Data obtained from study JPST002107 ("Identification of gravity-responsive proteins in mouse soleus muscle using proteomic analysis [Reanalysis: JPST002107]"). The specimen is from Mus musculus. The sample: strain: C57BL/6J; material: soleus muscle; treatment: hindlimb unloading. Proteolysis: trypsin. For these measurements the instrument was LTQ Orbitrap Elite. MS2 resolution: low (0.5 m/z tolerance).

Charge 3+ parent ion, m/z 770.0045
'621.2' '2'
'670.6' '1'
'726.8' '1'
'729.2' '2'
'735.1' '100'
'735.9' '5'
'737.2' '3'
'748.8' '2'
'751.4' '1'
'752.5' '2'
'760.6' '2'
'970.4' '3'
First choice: (+57.02)-TYFSC(+57.02)TSAHTSTGDGTAMVTR [unlikely]; else TYFSC(+57.02)TSAH(+57.02)TSTGDGTAMVTR [unlikely]; else TYFSC(+57.02)TSAHTSTGD(+57.02)GTAMVTR [unlikely]
Neutral mass: 2306.992 Da
Interpreted peaks (best match): 735.1 is y7, 737.2 is y15-H2O 2+, 735.9 is y7 M+1